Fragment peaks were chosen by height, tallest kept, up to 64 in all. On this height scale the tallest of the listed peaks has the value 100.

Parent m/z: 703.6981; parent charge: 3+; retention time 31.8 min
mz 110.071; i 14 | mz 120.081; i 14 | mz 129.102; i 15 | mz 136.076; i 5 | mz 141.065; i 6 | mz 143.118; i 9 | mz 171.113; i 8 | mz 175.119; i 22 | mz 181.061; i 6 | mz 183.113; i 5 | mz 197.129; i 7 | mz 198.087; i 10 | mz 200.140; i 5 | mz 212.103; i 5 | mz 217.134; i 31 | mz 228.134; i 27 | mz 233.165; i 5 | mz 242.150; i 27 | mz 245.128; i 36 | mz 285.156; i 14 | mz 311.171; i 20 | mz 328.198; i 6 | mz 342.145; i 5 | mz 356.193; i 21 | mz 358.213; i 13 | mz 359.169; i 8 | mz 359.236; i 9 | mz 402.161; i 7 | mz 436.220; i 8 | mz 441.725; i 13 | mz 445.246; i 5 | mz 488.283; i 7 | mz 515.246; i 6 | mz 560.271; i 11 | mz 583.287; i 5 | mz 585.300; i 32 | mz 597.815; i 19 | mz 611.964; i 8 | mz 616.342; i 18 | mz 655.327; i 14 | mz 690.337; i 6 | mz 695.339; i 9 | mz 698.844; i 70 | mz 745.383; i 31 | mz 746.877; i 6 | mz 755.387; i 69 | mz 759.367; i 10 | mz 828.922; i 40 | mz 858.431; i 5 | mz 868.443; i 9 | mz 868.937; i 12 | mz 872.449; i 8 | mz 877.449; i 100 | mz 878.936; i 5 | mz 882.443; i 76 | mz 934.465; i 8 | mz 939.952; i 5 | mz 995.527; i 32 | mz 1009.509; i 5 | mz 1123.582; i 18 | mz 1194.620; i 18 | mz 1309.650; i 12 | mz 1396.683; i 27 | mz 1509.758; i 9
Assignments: 175.119 y1 +R, 359.236 y3 +AI, 488.283 y4 +E, 616.342 y5 +Q, 745.383 y6 +E, 882.443 y7 +H, 441.725 y7 2+, 995.527 y8 +I, 1123.582 y9 +Q, 1194.620 y10 +A, 597.815 y10 2+, 1309.650 y11 +D, 655.327 y11 2+, 1396.683 y12 +S, 698.844 y12 2+, 1509.758 y13 +L, 755.387 y13 2+, 828.922 y14 2+ +F, 877.449 y15 2+ +P, 934.465 y16 2+ +N, 242.150 b3 +AGL, 356.193 b4 +N, 690.337 y12-NH3 2+, 746.877 y13-NH3 2+, 868.443 y15-H2O 2+, 868.937 y15-NH3 2+, 436.220 b5-NH3, 583.287 b6-NH3, 328.198 a4, 143.118 GL-CO internal, 171.113 GL internal, 200.140 LN-CO internal, 212.103 NP internal, 217.134 PF-CO internal, 228.134 LN internal, 245.128 PF internal, 285.156 GLN internal, 358.213 PFL internal, 359.169 NPF internal, 402.161 SDAQ internal, 445.246 PFLS internal, 560.271 PFLSD internal, 110.071 immonium H, 120.081 immonium F
Peptide candidates:
  AGLNPFLSDAQIHEQEAIR - 99%
Modifications: none | Formula: C92H145N27O30 | Intensity explained: 84% | Backbone bonds with an ion: 15 of 18 | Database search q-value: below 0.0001 | Measured neutral mass: 2108.072 Da | Residues whose order the peaks leave open: A1-L3, A17-I18

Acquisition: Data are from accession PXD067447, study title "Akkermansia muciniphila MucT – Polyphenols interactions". The origin of the sample is Akkermansia muciniphila ATCC BAA-835. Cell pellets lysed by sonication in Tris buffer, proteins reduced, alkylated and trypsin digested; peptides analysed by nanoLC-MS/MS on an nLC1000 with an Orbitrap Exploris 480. Sample conditions: strain: MucT (ATCC BAA-835); material: cells; medium: basal medium; treatment: vehicle control; time: 12 h. Digestion was done with trypsin. Run on Orbitrap Exploris 480, fragmented with HCD.